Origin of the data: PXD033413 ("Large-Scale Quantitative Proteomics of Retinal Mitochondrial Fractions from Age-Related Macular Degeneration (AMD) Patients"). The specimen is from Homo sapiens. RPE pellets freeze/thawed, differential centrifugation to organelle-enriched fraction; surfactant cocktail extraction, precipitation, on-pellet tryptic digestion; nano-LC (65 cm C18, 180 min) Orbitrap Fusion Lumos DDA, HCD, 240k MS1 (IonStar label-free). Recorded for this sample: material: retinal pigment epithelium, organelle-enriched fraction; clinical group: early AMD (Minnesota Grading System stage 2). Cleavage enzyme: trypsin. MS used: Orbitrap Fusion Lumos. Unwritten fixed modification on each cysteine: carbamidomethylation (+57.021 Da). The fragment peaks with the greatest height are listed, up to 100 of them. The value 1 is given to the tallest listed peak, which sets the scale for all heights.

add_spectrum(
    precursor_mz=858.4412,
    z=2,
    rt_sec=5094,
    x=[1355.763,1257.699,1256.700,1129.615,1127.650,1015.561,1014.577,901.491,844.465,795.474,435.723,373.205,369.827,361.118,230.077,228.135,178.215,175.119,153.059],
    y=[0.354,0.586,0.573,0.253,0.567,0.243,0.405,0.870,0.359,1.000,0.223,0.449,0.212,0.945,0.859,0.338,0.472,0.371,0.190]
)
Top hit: NDMVELLGPRPFAEK
Match probability: 99%
Calculated mass: 1714.8712 Da; Mass error: -2.0 ppm; Explained intensity: 60%; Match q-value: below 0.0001; Taxon: Homo sapiens; Observed mass: 1714.868 Da
Annotation: 230.08 -> b2; 361.12 -> b3; 844.47 -> y7; 901.49 -> y8; 1014.58 -> y9; 1127.65 -> y10; 1256.70 -> y11; 1257.70 -> y11 13C; 1355.76 -> y12